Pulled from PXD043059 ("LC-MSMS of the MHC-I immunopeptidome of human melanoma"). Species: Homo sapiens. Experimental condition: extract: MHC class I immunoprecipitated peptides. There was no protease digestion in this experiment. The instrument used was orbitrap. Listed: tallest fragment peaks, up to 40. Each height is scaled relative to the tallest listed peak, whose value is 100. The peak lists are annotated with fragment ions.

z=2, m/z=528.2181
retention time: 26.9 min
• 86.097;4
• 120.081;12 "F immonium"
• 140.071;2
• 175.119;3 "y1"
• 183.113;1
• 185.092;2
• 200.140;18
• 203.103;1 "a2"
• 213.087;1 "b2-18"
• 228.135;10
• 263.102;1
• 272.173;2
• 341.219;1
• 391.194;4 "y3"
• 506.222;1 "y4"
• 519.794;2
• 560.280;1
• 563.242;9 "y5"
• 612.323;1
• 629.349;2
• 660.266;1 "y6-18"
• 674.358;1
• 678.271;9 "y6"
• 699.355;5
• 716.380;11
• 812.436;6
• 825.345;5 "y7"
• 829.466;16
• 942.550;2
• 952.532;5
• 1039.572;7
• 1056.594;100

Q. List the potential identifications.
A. ETFDGDTDR 0.99